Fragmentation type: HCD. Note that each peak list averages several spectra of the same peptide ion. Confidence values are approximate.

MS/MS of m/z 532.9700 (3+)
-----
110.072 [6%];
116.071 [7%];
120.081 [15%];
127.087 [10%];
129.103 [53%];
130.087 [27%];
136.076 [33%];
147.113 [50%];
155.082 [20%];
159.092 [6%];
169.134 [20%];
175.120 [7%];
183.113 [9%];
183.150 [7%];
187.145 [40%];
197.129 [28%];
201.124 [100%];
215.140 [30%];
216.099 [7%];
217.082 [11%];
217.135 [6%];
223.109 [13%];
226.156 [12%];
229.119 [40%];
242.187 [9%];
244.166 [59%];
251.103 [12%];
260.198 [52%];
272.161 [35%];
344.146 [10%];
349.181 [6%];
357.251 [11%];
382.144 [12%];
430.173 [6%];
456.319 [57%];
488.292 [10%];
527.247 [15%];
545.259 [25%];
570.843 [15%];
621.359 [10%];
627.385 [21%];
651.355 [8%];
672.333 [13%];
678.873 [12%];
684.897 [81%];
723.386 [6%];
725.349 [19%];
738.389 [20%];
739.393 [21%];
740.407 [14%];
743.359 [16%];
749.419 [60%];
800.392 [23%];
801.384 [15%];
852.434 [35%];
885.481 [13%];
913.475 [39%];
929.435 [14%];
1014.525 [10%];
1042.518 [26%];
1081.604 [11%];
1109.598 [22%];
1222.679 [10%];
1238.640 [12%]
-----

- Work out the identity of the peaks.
  147.113: y1; 260.198: y2; 456.319: y4; 570.843: y10(2+); 627.385: y11(2+); 684.897: y12(2+); 749.419: y13(2+); 229.119: b2; 344.146: b3; 1238.640: b11; 129.103: y1-H2O; 130.087: y1-NH3; 242.187: y2-H2O; 740.407: y13-H2O(2+); 349.181: b6-NH3(2+); 201.124: a2

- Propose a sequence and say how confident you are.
  VEDITRADQIPVLK
Confidence: 0.99

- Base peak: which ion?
  m/z 201.124 = a2; the first 2 residues (VE), charge 1+, minus CO.

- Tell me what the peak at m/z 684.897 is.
  Ion y12(2+) is the peak at m/z 684.897: the last 12 residues (DITRADQIPVLK), charge 2+.

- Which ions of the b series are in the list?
  b2, b3 and b11.